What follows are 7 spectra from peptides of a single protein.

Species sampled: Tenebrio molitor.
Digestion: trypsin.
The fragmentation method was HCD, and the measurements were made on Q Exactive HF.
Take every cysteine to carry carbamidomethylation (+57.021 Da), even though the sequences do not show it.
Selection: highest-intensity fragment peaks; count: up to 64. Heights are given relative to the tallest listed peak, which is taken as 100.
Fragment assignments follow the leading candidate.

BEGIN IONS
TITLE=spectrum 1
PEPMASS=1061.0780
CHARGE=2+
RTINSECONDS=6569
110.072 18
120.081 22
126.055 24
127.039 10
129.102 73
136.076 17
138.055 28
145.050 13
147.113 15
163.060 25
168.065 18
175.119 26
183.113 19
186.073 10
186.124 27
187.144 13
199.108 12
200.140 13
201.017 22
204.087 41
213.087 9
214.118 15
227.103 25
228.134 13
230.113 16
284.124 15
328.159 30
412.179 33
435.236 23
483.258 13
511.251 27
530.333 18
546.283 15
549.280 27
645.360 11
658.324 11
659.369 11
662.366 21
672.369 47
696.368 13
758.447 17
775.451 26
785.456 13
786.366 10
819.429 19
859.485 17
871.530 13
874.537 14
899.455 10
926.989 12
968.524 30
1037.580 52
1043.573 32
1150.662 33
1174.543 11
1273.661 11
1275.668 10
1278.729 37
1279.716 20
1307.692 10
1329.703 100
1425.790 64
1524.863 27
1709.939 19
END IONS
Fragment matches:
  175.119 y1
  435.236 y3
  549.280 y4
  662.366 y5
  775.451 y6
  1037.580 y8
  1150.662 y9
  1278.729 y10
  1425.790 y11
  1524.863 y12
  1709.939 y14
  968.524 y16++
  186.124 b2
  696.368 b7
  284.124 internal PEG
  511.251 internal PEGQV
  658.324 internal PEGQVF
  120.081 Imm-F
  136.076 Imm-Y
Candidates, best first:
1. GKPEGQVFQIYVIINPYR, almost certain

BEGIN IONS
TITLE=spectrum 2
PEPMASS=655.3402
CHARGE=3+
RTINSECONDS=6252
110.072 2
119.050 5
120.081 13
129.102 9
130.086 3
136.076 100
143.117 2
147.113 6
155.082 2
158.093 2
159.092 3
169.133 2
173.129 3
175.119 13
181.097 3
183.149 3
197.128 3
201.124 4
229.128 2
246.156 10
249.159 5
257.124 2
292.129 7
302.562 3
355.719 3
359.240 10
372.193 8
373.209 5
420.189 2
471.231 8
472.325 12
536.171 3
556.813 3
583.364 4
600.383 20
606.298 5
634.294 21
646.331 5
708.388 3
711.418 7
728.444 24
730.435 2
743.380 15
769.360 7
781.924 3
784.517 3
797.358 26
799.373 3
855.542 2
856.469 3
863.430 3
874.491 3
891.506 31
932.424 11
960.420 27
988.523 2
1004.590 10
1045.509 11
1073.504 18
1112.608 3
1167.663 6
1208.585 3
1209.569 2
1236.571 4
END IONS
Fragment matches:
  175.119 y1
  246.156 y2
  359.240 y3
  472.325 y4
  600.383 y5
  728.444 y6
  891.506 y7
  1004.590 y8
  1167.663 y9
  471.231 b4
  634.294 b5
  797.358 b6
  960.420 b7
  1073.504 b8
  1236.571 b9
  158.093 y1-NH3
  229.128 y2-NH3
  711.418 y6-NH3
  606.298 a5
  769.360 a6
  932.424 a7
  1045.509 a8
  257.124 internal QQ
  292.129 internal QY
  420.189 internal YQQ
  136.076 Imm-Y
Candidates, best first:
1. RGEQYYYLYQQLLAR, almost certain

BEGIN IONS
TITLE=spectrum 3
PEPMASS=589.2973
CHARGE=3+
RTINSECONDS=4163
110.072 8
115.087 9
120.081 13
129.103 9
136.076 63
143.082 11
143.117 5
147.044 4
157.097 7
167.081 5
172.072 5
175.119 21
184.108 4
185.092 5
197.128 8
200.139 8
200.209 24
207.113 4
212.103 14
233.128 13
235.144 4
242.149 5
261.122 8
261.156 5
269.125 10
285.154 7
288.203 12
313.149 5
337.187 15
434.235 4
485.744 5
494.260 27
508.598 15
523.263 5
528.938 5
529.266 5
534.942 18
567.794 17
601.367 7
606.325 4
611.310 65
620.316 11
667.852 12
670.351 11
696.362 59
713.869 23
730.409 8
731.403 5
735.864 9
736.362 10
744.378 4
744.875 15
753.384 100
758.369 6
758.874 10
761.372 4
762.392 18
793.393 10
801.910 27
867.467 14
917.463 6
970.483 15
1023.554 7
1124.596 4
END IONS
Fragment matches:
  175.119 y1
  523.263 y4
  620.316 y5
  494.260 y8++
  567.794 y9++
  611.310 y10++
  667.852 y11++
  696.362 y12++
  753.384 y13++
  801.910 y14++
  534.942 y14+++
  261.122 b2
  970.483 y8-NH3
  485.744 y8-NH3++
  744.378 y13-H2O++
  744.875 y13-NH3++
  793.393 y14-NH3++
  233.128 a2
  172.072 internal NG
  184.108 internal PN-CO
  212.103 internal PN
  269.125 internal PNG
  285.154 internal NGL
  120.081 Imm-F
  136.076 Imm-Y
Candidates, best first:
1. YPNGLSFPNRPNYAR, almost certain
Probable co-eluting peptide: AAVPSGASTGVHEALELR (3+), giving b2 143.082, b3 242.149, y2 288.203, y5 601.367, y6 730.409, y7 867.467, y9 1023.554

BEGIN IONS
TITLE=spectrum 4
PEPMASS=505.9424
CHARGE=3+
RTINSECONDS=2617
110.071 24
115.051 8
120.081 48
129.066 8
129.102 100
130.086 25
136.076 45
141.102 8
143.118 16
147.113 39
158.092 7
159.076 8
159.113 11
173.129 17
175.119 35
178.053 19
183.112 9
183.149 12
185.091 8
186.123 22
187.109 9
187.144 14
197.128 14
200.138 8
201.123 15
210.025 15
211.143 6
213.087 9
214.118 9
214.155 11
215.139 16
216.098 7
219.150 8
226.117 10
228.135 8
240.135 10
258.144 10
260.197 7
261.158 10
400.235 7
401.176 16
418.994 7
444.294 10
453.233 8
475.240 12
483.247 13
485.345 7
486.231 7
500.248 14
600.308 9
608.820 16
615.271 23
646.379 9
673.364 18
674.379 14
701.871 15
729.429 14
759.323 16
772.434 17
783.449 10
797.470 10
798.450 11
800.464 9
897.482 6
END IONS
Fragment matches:
  175.119 y1
  444.294 y4
  673.364 y6
  772.434 y7
  608.820 y11++
  701.871 y13++
  201.123 b2
  158.092 y1-NH3
  600.308 y11-NH3++
  183.112 b2-H2O
  173.129 a2
Candidates, best first:
1. ISVNSDKVNDAVVR, almost certain

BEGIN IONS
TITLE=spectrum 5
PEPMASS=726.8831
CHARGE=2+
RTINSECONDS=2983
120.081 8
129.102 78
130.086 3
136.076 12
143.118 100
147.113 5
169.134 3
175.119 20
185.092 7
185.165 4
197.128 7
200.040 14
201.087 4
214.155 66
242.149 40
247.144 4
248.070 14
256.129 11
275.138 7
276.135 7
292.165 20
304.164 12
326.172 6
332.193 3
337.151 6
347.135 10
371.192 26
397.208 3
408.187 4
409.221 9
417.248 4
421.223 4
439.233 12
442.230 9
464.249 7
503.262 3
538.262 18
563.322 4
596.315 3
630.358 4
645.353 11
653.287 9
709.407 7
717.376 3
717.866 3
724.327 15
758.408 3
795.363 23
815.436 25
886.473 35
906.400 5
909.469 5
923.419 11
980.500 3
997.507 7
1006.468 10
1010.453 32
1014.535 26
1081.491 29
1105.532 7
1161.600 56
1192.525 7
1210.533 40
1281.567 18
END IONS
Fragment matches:
  175.119 y1
  304.164 y2
  417.248 y3
  630.358 y5
  758.408 y6
  815.436 y7
  886.473 y8
  1014.535 y9
  1161.600 y10
  645.353 y11++
  292.165 b2
  439.233 b3
  997.507 y9-NH3
  275.138 b2-NH3
  421.223 b3-H2O
  120.081 Imm-F
  136.076 Imm-Y
Candidates, best first:
1. YKFQAGQNVIER, almost certain

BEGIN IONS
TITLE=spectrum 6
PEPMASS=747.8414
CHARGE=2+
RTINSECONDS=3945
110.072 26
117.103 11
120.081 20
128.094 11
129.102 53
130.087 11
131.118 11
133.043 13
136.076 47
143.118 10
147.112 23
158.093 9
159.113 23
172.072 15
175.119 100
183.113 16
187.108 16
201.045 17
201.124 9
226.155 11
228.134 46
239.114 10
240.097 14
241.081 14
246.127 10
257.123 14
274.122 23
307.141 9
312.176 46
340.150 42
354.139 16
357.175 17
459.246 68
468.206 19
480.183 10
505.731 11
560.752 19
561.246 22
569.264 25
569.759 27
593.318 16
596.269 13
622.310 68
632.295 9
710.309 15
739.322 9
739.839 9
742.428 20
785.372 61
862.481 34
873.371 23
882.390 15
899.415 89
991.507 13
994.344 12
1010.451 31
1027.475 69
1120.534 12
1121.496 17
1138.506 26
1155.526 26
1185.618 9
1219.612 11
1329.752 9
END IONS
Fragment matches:
  175.119 y1
  312.176 y2
  459.246 y3
  622.310 y4
  785.372 y5
  899.415 y6
  1027.475 y7
  1155.526 y8
  241.081 b2
  340.150 b3
  468.206 b4
  596.269 b5
  710.309 b6
  873.371 b7
  158.093 y1-NH3
  882.390 y6-NH3
  1010.451 y7-NH3
  505.731 y7-NH3++
  1138.506 y8-NH3
  569.759 y8-NH3++
  739.322 p-NH3++
  228.134 internal VQ
  257.123 internal QQ
  357.175 internal EVQ
  110.072 Imm-H
  120.081 Imm-F
  136.076 Imm-Y
Candidates, best first:
1. (pyro)-QEVQQNYYFHR, almost certain

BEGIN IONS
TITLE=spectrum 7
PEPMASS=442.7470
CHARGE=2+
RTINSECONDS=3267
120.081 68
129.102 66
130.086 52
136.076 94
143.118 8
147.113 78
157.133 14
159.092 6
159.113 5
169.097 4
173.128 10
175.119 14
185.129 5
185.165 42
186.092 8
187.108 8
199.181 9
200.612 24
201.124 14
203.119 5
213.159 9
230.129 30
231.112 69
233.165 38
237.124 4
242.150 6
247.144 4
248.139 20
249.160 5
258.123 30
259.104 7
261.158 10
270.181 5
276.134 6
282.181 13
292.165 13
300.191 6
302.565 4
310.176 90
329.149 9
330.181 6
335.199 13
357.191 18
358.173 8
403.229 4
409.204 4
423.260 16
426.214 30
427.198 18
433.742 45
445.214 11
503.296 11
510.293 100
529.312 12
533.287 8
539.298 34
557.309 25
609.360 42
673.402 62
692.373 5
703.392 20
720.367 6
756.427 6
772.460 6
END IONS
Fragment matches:
  147.113 y1
  310.176 y2
  423.260 y3
  510.293 y4
  609.360 y5
  756.427 y6
  276.134 b2
  129.102 y1-H2O
  130.086 y1-NH3
  292.165 y2-H2O
  258.123 b2-H2O
  357.191 b3-H2O
  358.173 b3-NH3
  557.309 b5-H2O
  720.367 b6-H2O
  248.139 a2
  433.742 p-H2O++
  159.113 internal VS-CO
  169.097 internal VS-H2O
  173.128 internal SL-CO
  187.108 internal VS
  201.124 internal SL
  247.144 internal FV
  282.181 internal VSL-H2O
  300.191 internal VSL
  120.081 Imm-F
  136.076 Imm-Y
Candidates, best first:
1. QFVSLYK, almost certain

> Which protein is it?
Uncharacterized protein (GEV33_011200, A0A8J6HC23).

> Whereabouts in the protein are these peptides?
QFVSLYK (810-816), RGEQYYYLYQQLLAR (977-991), YPNGLSFPNRPNYAR (1023-1037), ISVNSDKVNDAVVR (1237-1250), YKFQAGQNVIER (1281-1292), GKPEGQVFQIYVIINPYR (1344-1361), QEVQQNYYFHR (1366-1376).

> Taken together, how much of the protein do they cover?
92 of the 1431 residues, or 6%.